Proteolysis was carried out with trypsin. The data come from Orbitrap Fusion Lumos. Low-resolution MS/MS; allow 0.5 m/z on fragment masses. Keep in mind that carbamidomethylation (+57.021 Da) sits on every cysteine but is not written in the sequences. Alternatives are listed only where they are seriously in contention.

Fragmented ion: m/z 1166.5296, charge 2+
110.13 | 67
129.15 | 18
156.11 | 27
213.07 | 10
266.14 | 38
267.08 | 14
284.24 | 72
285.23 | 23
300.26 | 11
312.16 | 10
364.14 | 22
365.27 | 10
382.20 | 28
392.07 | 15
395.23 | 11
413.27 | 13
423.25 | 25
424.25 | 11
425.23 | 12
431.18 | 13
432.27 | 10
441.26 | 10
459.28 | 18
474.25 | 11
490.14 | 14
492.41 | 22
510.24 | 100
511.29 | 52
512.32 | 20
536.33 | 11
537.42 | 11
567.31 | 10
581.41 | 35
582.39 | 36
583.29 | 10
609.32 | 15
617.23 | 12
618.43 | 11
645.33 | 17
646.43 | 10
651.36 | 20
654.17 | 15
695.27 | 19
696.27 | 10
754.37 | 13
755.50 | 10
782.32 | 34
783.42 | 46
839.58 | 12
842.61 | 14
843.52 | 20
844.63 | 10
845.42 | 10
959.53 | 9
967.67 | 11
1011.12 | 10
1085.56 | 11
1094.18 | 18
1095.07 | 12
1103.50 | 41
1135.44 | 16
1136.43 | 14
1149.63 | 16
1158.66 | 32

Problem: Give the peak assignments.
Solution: 284.24 y2; 413.27 y3; 510.24 y4; 581.41 y5; 695.27 y6; 842.61 y7; 459.28 b5; 645.33 b6; 782.32 b7; 839.58 b8; 129.15 y1-H2O; 266.14 y2-H2O; 395.23 y3-H2O; 312.16 b4-H2O; 441.26 b5-H2O; 431.18 a5; 617.23 a6; 754.37 a7; 110.13 immonium H; 696.27 y6 iso1

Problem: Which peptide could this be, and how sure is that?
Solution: KGGSEWHGSWNTYFNAPEHK
P(correct): 0.99

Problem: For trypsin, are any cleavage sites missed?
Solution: 1 altogether: after K1.

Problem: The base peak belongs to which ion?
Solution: At m/z 510.24 the ion is y4, which denotes the last 4 residues (PEHK), charge 1+.